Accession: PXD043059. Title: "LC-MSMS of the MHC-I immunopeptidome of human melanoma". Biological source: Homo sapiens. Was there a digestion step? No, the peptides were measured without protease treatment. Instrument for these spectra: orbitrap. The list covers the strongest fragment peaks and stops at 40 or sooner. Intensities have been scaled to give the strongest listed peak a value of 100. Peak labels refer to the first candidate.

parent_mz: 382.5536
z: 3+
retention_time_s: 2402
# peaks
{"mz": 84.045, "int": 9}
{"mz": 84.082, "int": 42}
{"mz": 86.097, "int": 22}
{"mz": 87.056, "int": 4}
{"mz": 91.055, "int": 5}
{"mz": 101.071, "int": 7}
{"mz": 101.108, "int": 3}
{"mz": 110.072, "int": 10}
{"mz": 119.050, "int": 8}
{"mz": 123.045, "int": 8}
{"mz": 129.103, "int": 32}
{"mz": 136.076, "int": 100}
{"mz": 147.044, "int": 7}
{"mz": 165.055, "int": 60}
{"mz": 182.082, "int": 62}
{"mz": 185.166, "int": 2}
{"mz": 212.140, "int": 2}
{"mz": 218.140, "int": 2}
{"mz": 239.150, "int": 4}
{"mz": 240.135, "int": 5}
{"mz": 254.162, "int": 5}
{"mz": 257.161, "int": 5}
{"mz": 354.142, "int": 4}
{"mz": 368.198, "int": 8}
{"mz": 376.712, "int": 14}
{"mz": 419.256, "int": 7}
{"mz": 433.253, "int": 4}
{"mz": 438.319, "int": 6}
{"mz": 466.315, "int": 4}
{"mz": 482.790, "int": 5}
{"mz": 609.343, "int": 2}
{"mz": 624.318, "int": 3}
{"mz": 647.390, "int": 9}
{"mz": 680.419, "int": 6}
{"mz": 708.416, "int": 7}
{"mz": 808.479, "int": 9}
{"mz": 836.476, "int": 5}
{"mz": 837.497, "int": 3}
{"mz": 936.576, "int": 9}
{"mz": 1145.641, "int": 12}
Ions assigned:
  84.045 immonium Q-NH3
  84.082 immonium K-NH3
  86.097 immonium L/I
  87.056 immonium N
  101.071 immonium Q
  101.108 a1
  136.076 immonium Y
  182.082 y1
  239.150 b2-H2O
  240.135 b2-NH3
  254.162 PR internal
  257.161 b2
  368.198 b3-NH3
  376.712 b6(2+)
  433.253 b7(2+)
  466.315 PRLV internal
  482.790 b8(2+)
  647.390 y5
  1145.641 p
Candidate sequences:
* KQQNPRLVY, 0.99
Modified residues: none
Calculated monoisotopic mass: 1144.6353 Da
Precursor mass error: +3.2 ppm
Backbone bonds with an ion: 5 of 8
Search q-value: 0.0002
Source protein: Pyridoxal kinase (PDXK, O00764)
Order taken from the database: K1-Q2, Q3-N4, P5-R6